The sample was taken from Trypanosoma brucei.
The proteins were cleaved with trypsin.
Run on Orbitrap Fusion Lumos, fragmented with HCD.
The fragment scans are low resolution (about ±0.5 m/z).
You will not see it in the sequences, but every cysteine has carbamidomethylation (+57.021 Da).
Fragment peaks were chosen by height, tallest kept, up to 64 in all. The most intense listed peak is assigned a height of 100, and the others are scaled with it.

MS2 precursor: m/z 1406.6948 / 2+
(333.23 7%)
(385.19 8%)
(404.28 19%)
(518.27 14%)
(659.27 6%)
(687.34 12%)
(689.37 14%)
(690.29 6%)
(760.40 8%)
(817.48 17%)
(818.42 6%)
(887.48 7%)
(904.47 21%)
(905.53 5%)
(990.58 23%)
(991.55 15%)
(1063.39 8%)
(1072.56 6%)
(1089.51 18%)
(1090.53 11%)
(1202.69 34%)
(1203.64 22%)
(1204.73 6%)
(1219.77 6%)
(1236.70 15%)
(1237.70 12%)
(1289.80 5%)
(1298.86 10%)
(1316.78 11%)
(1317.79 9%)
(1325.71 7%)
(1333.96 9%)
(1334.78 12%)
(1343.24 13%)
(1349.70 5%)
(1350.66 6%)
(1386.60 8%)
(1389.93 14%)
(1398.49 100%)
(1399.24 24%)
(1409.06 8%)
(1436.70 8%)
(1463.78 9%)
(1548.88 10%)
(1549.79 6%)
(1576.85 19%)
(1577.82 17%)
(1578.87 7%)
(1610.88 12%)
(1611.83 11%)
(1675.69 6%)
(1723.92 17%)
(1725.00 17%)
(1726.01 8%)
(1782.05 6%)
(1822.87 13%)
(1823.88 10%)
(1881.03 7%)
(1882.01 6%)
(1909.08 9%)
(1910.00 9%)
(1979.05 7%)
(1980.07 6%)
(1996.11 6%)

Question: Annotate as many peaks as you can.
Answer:
404.28	y3 +WAK
518.27	y4 +N
689.37	y6 +GN
760.40	y7 +A
904.47	y9 +SG
1089.51	y11 +GQ
1236.70	y12 +F
1349.70	y13 +I
1610.88	y15 +NF
1822.87	y17 +PD
687.34	b7
990.58	b9 +FR
1202.69	b11 +PD
1316.78	b12 +N
1463.78	b13 +F
1576.85	b14 +I
1723.92	b15 +F
1909.08	b17 +GQ
1996.11	b18 +S
887.48	y9-NH3
1072.56	y11-NH3
659.27	a7
1548.88	a14
1881.03	a17
817.48	y8 or b8-NH3
1333.96	b25^2 or y24-H2O^2
690.29	y6 iso1
905.53	y9 iso1
991.55	b9 iso1
1090.53	y11 iso1
1203.64	b11 iso1
1237.70	y12 iso1
1317.79	b12 iso1
1577.82	b14 iso1
1611.83	y15 iso1
1725.00	b15 iso1
1823.88	y17 iso1
1910.00	b17 iso1

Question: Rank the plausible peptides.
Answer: AGPYGQIFRPDNFIFGQSGAGNNWAK
Est. probability: 0.90

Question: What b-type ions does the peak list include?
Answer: b7, b9, b11, b12, b13, b14, b15, b17 and b18.